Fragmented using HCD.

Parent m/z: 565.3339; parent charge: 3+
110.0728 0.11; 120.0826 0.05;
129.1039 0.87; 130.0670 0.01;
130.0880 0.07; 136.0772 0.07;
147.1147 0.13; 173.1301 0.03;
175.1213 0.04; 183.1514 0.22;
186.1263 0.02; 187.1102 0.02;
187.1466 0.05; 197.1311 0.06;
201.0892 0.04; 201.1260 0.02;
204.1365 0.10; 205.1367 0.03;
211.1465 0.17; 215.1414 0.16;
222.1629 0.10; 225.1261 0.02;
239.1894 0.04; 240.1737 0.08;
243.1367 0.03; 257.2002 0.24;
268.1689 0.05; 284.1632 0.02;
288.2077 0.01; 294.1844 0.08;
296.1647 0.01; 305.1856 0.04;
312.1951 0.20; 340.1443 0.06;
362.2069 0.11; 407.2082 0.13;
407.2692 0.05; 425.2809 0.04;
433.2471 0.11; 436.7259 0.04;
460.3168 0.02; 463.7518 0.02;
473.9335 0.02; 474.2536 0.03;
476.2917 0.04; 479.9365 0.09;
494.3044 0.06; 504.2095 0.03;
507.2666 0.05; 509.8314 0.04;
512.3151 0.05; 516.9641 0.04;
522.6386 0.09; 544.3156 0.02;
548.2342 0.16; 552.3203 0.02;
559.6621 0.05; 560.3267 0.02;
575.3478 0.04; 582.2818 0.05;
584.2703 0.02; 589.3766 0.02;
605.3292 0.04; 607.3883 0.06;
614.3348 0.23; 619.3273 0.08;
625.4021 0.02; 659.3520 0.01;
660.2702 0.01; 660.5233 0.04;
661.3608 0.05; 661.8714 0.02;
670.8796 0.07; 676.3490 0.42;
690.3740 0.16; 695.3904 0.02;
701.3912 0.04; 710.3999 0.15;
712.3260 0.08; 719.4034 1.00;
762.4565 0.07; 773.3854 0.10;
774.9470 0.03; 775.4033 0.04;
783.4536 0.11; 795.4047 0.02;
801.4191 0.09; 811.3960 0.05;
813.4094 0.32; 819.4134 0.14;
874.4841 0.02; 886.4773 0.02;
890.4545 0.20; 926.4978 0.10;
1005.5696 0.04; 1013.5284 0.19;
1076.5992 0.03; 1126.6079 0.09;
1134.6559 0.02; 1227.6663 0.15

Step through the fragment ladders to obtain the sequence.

The uncharged mass of the precursor at m/z 565.3339 (3+) is 1692.980 Da.

y ions in order from the C-terminus, measured from water plus a proton (19.018):
y1 147.1147: +128.0969 = K
y2 204.1365: +57.0218 = G
y3 305.1856: +101.0491 = T
y4 362.2069: +57.0213 = G
y5 433.2471: +71.0402 = A
y6 619.3273: +186.0802 = W
y7 676.3490: +57.0217 = G
y8 813.4094: +137.0604 = H
y9 926.4978: +113.0884 = L/I
y10 1013.5284: +87.0306 = S
y11 1126.6079: +113.0795 = L/I
y12 1227.6663: +101.0584 = T
Gap between the last y ion and the whole peptide (MH+): 466.32 = a gap, not read here

These singly charged ions give only part of the sequence: <466.32>TLSLHGWAGTGK. L is written for L/I.

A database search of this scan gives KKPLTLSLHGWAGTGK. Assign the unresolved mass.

466.32: KKPL, 466.327 by calculation
Total: 1692.968 Da calculated, 1692.980 Da from the precursor.

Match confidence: 0.99
Explained peaks:
| m/z | ion |
|---|---|
| 147.1147 | y1 |
| 204.1365 | y2 |
| 305.1856 | y3 |
| 362.2069 | y4 |
| 433.2471 | y5 |
| 619.3273 | y6 |
| 676.3490 | y7 |
| 813.4094 | y8 |
| 407.2082 | y8(2+) |
| 926.4978 | y9 |
| 463.7518 | y9(2+) |
| 1013.5284 | y10 |
| 507.2666 | y10(2+) |
| 1126.6079 | y11 |
| 1227.6663 | y12 |
| 614.3348 | y12(2+) |
| 670.8796 | y13(2+) |
| 719.4034 | y14(2+) |
| 479.9365 | y14(3+) |
| 783.4536 | y15(2+) |
| 522.6386 | y15(3+) |
| 257.2002 | b2 |
| 129.1039 | b2(2+) |
| 509.8314 | b9(2+) |
| 130.0880 | y1-17 |
| 186.1263 | y2-18 |
| 187.1102 | y2-17 |
| 795.4047 | y8-18 |
| 605.3292 | y12-18(2+) |
| 661.8714 | y13-18(2+) |
| 710.3999 | y14-18(2+) |
| 774.9470 | y15-17(2+) |
| 239.1894 | b2-18 |
| 240.1737 | b2-17 |
| 559.6621 | p-17(3+) |
| 173.1301 | internal-LS-28 |
| 183.1514 | internal-PL-28 |
| 187.1466 | internal-LT-28 |
| 197.1311 | internal-LT-18 |
| 201.1260 | internal-LS |
| 211.1465 | internal-PL |
| 215.1414 | internal-LT |
| 294.1844 | internal-PLT-18 |
| 312.1951 | internal-PLT |
| 425.2809 | internal-PLTL |
| 512.3151 | internal-PLTLS |
| 625.4021 | internal-PLTLSL |
| 110.0728 | imm(H) |